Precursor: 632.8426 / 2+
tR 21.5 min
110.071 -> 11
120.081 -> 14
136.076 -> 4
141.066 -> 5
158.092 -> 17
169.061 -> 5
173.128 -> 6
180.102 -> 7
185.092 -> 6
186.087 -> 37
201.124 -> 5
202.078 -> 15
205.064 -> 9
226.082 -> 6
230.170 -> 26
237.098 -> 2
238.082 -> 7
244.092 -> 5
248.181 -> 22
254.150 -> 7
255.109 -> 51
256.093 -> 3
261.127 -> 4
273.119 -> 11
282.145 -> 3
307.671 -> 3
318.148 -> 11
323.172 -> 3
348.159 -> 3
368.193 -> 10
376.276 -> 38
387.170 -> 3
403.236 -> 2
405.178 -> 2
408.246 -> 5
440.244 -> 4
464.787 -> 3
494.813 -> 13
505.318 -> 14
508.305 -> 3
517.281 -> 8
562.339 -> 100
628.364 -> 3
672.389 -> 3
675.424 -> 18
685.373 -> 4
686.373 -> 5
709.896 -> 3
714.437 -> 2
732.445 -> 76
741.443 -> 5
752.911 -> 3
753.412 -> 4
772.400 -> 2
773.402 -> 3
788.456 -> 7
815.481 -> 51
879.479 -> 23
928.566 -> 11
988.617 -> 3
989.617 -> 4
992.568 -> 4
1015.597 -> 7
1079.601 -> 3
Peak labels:
m/z 376.276: y1 +K[TMT6plex]
m/z 505.318: y2 +E
m/z 562.339: y3 +G
m/z 675.424: y4 +L
m/z 732.445: y5 +G
m/z 879.479: y6 +M[Oxidation]
m/z 440.244: y6²⁺
m/z 992.568: y7 +I
m/z 1079.601: y8 +S
m/z 186.087: b2 +NA
m/z 273.119: b3 +S
m/z 714.437: y5-H2O
m/z 815.481: y6-CH4SO
m/z 408.246: y6-CH4SO²⁺
m/z 928.566: y7-CH4SO
m/z 1015.597: y8-CH4SO
m/z 169.061: b2-NH3
m/z 255.109: b3-H2O
m/z 256.093: b3-NH3
m/z 368.193: b4-H2O
m/z 158.092: a2
m/z 173.128: internal-SI-CO
m/z 201.124: internal-SI
m/z 205.064: internal-M[Oxidation]G
m/z 261.127: internal-IM[Oxidation]
m/z 318.148: internal-IM[Oxidation]G
m/z 348.159: internal-SIM[Oxidation]
m/z 405.178: internal-SIM[Oxidation]G
m/z 230.170: intact tag
Candidate: NASIM[Oxidation]GLGEK[TMT6plex], 0.99
Precursor error: +0.8 ppm
Explained intensity: 74%
Bonds covered: 8 of 9
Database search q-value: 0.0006
Measured neutral mass: 1263.671 Da

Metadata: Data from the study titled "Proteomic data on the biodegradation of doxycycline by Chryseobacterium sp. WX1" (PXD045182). The sample was obtained from Chryseobacterium sp. P567. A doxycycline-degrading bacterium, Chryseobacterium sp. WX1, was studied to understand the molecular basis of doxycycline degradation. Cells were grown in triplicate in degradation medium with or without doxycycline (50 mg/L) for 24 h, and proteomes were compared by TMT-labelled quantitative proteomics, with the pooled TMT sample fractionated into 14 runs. Sample conditions: strain: WX1; material: cells; time: 24 h; medium: doxycycline degradation medium. enzyme=trypsin. Peptides were fragmented with HCD and the spectra were recorded on Orbitrap Exploris 480.